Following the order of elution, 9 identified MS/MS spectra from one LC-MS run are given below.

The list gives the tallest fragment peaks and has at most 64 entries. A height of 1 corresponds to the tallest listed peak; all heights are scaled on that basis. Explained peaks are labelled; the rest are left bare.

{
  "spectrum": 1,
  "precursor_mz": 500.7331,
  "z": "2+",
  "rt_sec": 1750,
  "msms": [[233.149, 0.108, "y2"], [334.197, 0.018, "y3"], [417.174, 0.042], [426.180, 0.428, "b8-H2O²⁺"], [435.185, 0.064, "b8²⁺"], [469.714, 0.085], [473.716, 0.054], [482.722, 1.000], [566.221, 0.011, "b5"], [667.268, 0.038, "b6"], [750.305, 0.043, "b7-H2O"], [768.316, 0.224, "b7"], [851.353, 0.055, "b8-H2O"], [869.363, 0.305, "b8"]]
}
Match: HPTDDTTTL (confident, 99%)
Modifications: none
Precursor mass error: +0.7 ppm
Explained intensity: 52%
Residues the ladder does not order: H1-D5

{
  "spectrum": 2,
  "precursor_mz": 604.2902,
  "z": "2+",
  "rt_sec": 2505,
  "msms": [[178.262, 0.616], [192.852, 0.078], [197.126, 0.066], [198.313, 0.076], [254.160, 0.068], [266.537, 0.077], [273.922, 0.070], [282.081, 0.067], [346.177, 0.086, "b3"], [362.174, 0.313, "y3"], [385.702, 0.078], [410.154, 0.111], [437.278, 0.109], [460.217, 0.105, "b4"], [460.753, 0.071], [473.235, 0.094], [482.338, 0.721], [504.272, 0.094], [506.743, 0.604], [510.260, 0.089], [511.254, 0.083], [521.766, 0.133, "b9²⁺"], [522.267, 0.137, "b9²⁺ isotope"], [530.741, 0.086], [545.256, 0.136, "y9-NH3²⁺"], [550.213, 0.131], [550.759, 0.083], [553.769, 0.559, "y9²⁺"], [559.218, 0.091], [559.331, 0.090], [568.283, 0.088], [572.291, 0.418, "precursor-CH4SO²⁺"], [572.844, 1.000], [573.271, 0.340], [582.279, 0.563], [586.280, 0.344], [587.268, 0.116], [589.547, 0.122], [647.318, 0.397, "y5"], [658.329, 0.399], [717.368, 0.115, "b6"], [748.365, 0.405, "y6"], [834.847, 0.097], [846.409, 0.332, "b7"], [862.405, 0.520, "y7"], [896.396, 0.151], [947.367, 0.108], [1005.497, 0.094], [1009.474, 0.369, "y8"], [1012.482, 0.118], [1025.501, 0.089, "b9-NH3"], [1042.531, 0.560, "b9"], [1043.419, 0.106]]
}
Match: TPFNTREPVM(ox) (confident, 99%)
Modifications: oxidation on M10
Precursor mass error: -3.7 ppm
Explained intensity: 39%
Residues the ladder does not order: P8-V9

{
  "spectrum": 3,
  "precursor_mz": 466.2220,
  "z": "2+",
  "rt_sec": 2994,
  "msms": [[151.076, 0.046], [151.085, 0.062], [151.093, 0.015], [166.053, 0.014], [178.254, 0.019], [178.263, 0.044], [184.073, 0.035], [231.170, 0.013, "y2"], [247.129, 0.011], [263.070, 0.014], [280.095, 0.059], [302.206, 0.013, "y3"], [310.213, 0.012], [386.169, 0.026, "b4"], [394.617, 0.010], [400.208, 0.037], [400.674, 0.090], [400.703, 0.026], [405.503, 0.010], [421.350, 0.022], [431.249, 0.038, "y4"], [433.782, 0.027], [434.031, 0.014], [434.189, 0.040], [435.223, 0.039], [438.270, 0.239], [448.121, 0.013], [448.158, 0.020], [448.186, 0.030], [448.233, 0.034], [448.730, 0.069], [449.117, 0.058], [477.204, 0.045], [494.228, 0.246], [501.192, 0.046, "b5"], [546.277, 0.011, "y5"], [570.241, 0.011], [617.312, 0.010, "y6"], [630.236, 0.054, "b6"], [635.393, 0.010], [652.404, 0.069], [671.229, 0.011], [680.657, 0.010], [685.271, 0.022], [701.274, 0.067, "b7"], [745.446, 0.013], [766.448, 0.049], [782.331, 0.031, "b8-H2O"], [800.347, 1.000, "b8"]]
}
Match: DAQADEAVL (confident, 99%)
Modifications: none
Precursor mass error: +0.0 ppm
Explained intensity: 45%
Residues the ladder does not order: D1-Q3
Likely co-fragmented peptide: LPVGATINM(ox), 2+, precursor 466.25. Ions: 166.053 [y1], 280.095 [y2], 310.213 [b3], 438.270 [b5], 494.228 [y4], 652.404 [b7], 766.448 [b8]

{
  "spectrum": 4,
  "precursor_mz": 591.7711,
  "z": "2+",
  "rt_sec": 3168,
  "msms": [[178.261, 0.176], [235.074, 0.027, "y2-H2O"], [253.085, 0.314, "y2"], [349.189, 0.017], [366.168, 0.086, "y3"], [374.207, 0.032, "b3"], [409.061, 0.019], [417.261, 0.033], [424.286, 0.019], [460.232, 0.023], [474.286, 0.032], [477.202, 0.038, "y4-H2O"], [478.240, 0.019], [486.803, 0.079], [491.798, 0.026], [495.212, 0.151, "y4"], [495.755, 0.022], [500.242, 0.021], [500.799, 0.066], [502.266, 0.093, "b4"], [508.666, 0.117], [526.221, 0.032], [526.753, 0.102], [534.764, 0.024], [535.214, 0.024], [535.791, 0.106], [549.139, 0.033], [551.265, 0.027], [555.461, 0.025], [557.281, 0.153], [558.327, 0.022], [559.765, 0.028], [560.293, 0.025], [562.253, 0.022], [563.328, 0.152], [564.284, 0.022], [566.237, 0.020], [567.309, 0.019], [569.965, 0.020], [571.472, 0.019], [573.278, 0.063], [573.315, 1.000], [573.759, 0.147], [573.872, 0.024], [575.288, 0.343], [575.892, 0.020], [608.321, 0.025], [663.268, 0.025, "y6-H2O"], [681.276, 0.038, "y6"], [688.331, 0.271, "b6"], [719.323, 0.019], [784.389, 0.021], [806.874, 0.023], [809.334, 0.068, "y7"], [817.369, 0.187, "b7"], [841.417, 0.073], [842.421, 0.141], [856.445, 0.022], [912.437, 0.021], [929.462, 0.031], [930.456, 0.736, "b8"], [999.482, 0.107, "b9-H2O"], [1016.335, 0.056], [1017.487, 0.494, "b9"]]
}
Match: LPYQGEELSM(ox) (confident, 99%)
Modifications: oxidation on M10
Precursor mass error: +0.2 ppm
Explained intensity: 43%
Residues the ladder does not order: L1-Y3, G5-E6

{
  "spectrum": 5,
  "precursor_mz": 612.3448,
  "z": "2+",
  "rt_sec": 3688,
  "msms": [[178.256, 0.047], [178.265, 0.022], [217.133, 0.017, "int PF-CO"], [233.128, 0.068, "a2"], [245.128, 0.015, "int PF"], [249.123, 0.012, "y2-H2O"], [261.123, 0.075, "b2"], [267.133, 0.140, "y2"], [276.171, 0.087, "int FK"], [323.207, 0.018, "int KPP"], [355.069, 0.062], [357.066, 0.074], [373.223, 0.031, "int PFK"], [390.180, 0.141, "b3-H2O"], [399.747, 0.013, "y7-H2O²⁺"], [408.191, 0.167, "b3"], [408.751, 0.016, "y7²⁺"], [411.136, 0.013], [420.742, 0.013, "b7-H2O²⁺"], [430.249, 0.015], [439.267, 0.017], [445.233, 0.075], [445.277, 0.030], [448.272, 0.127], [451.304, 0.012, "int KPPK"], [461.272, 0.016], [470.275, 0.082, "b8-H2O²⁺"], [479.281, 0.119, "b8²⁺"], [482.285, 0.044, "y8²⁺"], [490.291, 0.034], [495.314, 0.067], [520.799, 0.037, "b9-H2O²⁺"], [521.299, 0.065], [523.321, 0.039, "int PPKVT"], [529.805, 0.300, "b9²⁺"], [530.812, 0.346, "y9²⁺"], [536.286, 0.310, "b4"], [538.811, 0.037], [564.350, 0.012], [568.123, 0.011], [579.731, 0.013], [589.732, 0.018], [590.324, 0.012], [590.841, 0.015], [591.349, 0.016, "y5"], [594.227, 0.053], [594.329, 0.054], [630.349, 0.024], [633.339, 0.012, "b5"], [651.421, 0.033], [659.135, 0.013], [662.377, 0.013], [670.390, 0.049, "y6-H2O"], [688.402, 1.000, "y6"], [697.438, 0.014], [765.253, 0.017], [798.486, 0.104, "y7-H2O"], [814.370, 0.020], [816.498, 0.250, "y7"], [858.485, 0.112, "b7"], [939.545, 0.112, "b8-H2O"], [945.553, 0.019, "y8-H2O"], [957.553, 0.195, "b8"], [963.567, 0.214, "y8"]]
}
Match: YPFKPPKVTF (confident, 99%)
Modifications: none
Precursor mass error: +0.0 ppm
Explained intensity: 80%
Residues the ladder does not order: P6-K7

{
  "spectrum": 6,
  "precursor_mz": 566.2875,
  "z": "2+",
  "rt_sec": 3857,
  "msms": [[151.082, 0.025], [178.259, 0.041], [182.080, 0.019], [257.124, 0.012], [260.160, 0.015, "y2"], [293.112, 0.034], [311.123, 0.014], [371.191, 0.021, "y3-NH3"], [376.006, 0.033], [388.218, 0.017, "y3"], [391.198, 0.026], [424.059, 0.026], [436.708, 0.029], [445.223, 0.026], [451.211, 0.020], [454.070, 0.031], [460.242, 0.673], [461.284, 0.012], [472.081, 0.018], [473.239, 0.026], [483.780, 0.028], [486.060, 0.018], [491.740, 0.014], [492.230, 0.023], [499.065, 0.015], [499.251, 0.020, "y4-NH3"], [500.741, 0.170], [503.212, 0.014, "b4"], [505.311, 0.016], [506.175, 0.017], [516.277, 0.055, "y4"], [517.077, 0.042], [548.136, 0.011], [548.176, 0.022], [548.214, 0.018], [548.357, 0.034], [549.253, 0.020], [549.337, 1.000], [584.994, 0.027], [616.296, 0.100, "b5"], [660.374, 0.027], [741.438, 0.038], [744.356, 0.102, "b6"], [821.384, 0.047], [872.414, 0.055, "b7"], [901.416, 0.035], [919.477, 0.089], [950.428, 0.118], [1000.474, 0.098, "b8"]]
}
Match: FPEEIQQQI (fairly confident, 90%)
Modifications: none
Precursor mass error: -0.3 ppm
Explained intensity: 15%
Residues the ladder does not order: F1-E4

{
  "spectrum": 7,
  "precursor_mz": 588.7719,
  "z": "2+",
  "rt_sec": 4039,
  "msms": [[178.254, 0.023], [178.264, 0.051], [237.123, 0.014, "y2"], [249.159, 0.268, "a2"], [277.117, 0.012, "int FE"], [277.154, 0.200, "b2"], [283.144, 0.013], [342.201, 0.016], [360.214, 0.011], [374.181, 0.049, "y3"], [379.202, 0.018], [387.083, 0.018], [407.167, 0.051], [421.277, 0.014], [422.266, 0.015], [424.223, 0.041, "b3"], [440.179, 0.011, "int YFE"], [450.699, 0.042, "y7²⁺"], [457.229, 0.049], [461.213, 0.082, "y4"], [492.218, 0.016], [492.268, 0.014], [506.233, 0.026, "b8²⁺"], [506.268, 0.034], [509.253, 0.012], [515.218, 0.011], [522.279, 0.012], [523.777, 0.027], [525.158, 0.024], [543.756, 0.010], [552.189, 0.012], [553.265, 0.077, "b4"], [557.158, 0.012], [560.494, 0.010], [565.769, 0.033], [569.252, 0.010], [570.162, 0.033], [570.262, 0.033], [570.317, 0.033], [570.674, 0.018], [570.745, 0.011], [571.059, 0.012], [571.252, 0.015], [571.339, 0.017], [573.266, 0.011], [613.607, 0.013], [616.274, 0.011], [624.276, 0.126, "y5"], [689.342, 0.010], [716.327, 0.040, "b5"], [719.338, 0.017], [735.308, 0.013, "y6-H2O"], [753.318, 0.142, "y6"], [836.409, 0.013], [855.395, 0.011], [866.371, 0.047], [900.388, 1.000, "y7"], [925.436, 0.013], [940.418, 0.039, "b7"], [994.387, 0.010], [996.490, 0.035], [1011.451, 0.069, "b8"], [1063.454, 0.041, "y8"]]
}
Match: IYFEYSHAF (confident, 99%)
Modifications: none
Precursor mass error: +0.4 ppm
Explained intensity: 72%
Residues the ladder does not order: none

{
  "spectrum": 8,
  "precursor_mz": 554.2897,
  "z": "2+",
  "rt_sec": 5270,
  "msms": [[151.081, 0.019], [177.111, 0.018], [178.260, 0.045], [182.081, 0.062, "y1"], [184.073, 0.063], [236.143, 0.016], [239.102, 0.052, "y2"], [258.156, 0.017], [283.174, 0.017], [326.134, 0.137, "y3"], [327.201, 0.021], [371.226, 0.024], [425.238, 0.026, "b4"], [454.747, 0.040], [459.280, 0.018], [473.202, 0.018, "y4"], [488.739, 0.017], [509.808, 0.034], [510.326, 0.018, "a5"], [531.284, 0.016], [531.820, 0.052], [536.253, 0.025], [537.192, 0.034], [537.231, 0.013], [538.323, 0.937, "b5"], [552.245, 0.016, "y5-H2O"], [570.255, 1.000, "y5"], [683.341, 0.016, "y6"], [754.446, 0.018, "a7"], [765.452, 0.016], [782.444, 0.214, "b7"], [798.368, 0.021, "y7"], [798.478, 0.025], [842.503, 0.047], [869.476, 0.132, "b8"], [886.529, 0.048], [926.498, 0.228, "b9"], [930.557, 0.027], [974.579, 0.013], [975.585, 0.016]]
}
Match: LPVDLPFSGY (confident, 99%)
Modifications: none
Precursor mass error: +0.0 ppm
Explained intensity: 81%
Residues the ladder does not order: L1-V3

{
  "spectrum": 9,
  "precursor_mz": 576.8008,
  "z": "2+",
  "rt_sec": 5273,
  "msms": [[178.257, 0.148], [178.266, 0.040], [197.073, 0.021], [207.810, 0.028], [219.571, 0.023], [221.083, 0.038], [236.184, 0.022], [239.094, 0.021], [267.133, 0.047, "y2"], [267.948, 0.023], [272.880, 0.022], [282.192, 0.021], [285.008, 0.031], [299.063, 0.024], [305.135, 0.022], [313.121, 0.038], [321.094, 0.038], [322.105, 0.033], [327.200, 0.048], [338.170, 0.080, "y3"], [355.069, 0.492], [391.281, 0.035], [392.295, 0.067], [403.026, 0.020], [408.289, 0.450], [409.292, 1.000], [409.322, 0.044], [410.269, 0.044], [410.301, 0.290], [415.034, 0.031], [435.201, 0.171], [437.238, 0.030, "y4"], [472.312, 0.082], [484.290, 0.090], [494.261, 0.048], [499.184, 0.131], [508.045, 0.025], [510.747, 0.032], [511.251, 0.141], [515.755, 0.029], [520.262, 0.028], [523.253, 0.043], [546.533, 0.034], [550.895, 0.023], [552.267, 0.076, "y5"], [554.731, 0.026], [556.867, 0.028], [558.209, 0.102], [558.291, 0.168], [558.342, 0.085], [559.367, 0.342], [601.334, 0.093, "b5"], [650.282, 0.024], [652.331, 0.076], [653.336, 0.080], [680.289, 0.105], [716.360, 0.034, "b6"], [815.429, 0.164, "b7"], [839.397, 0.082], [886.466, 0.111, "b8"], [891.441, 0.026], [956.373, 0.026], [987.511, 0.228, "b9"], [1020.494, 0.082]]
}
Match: LPNYLDVATF (fairly confident, 90%)
Modifications: none
Precursor mass error: +0.7 ppm
Explained intensity: 14%
Residues the ladder does not order: L1-L5

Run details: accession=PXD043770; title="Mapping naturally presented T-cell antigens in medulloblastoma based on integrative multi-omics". Sample species: Homo sapiens. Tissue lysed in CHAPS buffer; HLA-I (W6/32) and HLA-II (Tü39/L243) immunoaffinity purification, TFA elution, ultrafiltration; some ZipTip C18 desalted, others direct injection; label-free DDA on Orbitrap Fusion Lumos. Recorded for this sample: material: brain tumor tissue; clinical group: medulloblastoma; extract: HLA class I immunoprecipitation (W6/32). Undigested sample; no protease applied. Instrument: Orbitrap Fusion Lumos; fragmentation: CID.